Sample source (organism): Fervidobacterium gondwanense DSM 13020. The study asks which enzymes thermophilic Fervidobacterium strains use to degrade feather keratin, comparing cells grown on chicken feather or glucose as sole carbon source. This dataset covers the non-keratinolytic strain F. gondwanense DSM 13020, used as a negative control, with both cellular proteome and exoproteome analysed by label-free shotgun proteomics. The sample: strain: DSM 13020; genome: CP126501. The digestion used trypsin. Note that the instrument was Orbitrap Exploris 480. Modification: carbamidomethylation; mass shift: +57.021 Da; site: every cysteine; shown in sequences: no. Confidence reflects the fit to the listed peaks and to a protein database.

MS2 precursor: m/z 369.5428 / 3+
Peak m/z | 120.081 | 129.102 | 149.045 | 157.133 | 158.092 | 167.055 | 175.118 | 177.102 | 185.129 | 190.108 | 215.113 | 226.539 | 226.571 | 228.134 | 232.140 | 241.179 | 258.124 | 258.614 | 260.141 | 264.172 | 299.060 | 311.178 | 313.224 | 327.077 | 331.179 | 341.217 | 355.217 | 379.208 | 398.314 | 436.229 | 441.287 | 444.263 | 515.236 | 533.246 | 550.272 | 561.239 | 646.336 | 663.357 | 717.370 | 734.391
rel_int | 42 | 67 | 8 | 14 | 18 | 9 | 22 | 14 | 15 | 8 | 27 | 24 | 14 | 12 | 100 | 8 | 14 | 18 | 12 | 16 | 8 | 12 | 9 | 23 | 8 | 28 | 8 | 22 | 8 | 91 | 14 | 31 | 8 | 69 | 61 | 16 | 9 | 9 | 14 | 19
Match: MKIAINGFGR [0.99]
PTMs: none
Formula: C49H83N15O12S
Theoretical neutral mass: 1105.6066 Da
Intensity explained: 66%
Bonds covered: 8 of 9
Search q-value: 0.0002
Species: Fervidobacterium gondwanense
Precursor neutral mass: 1105.607 Da
Residues whose order the peaks leave open: M1-K2
Fragment ions: 175.118 y1; 232.140 y2; 379.208 y3; 190.108 y3^2; 436.229 y4; 550.272 y5; 663.357 y6; 734.391 y7; 260.141 b2; 444.263 b4; 158.092 y1-17; 215.113 y2-17; 533.246 y5-17; 646.336 y6-17; 717.370 y7-17; 355.217 b3-18; 157.133 int(IA-28); 185.129 int(IA); 228.134 int(IN); 313.224 int(KIA); 120.081 immonium F